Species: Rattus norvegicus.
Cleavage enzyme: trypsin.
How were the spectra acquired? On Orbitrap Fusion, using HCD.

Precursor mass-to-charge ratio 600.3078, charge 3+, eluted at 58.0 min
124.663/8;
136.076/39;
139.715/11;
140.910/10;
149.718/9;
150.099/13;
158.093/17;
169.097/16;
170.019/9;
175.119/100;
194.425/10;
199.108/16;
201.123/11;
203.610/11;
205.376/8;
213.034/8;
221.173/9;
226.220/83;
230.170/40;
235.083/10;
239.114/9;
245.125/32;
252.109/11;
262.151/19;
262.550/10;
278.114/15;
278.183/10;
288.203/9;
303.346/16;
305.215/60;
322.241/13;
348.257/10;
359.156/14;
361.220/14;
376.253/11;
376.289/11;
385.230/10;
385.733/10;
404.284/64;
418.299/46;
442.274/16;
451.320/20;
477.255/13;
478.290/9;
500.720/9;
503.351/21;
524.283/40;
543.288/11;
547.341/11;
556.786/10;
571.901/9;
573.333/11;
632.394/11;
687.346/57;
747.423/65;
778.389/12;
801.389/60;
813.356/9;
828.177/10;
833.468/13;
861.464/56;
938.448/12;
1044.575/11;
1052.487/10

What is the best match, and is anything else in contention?
[+304.2071]-VVEDNHNYYVSR
Est. probability: 0.99

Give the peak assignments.
mz,ion
136.076,immonium Y
158.093,y_1-NH3+
175.119,y_1+
245.125,y_2-NH3+
252.109,internal NH
262.151,y_2+
278.114,internal NY
305.215,cleaved tag
361.220,y_3+
376.289,a_1+
404.284,b_1+
503.351,b_2+
524.283,y_4+
556.786,b_7++
632.394,b_3+
687.346,y_5+
747.423,b_4+
801.389,y_6+
833.468,a_5+
861.464,b_5+
938.448,y_7+
1052.487,y_8+

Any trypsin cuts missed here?
None were missed.

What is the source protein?
Plexin domain containing 1 (Plxdc1, D3ZEE4), residues 162 to 173.